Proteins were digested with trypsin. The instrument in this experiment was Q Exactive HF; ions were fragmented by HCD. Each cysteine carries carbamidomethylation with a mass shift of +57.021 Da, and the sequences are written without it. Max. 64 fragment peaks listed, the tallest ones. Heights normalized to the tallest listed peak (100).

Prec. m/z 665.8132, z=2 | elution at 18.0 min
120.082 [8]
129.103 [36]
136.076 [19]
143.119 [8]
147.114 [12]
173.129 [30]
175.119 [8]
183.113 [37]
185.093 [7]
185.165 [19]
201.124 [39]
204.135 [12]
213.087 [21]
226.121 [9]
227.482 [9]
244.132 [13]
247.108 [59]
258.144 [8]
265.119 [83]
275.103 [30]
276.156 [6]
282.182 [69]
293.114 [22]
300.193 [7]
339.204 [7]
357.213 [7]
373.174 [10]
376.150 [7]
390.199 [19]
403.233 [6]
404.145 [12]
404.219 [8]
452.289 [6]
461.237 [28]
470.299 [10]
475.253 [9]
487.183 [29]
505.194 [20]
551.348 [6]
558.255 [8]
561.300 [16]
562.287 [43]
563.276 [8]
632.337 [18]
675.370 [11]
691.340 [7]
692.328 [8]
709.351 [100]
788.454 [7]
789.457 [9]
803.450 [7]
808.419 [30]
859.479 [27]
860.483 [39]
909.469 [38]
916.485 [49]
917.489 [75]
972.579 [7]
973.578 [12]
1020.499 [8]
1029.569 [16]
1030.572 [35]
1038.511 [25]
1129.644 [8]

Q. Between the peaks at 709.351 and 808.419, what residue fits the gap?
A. The spacing of 99.068 matches valine (V), whose residue mass is 99.068.

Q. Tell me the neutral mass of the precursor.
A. M = (m/z − 1.00728) × 2 = 1329.612 Da.

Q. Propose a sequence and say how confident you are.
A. {"EYETVFTANEK": "confident"}

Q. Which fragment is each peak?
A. 147.114 [y(1)], 276.156 [y(2)], 390.199 [y(3)], 461.237 [y(4)], 562.287 [y(5)], 709.351 [y(6)], 808.419 [y(7)], 909.469 [y(8)], 1038.511 [y(9)], 293.114 [b(2)], 129.103 [y(1)-H2O], 258.144 [y(2)-H2O], 373.174 [y(3)-NH3], 691.340 [y(6)-H2O], 692.328 [y(6)-NH3], 1020.499 [y(9)-H2O], 275.103 [b(2)-H2O], 404.145 [b(3)-H2O], 505.194 [b(4)-H2O], 265.119 [a(2)], 120.082 [imm F], 136.076 [imm Y]

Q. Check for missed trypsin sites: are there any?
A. No, none.

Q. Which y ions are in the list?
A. y1, y2, y3, y4, y5, y6, y7, y8 and y9.

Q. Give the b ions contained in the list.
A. b2.

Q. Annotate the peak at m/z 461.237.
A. The peak at m/z 461.237 is the ion y(4), which here means the last 4 residues (ANEK), charge 1+.